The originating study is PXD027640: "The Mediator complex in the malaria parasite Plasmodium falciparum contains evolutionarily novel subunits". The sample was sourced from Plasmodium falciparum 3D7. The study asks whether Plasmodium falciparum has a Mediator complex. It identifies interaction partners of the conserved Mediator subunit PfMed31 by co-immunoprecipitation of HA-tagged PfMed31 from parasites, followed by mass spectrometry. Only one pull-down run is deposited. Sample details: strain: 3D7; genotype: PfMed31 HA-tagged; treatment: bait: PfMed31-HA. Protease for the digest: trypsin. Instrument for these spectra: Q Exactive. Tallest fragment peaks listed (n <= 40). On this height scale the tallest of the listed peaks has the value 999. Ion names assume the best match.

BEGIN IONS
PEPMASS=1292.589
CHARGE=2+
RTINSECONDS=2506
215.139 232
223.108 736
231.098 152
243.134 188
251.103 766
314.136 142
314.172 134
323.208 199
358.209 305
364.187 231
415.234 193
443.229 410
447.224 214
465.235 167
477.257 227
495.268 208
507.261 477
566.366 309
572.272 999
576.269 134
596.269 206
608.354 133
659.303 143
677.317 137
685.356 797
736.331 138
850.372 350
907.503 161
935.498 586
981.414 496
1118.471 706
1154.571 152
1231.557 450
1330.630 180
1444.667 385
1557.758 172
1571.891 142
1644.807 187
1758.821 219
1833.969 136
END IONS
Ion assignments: 507.26 = y4, 736.33 = y6 +ND, 850.37 = y7 +N, 981.41 = y8 +M, 1118.47 = y9 +H, 1231.56 = y10 +L, 1330.63 = y11 +V, 1444.67 = y12 +N, 1557.76 = y13 +I, 1758.82 = y15 +NS, 251.10 = b2 +SY, 364.19 = b3 +L, 465.24 = b4 +T, 447.22 = b4-H2O, 576.27 = b5-H2O, 677.32 = b6-H2O, 223.11 = a2, 215.14 = int. LT, 231.10 = int. TE
Sequence: SYLTETMNSINVLHMNNDC(+71.04)SVK
Probability correct: 70%
Observed mass: 2583.163 Da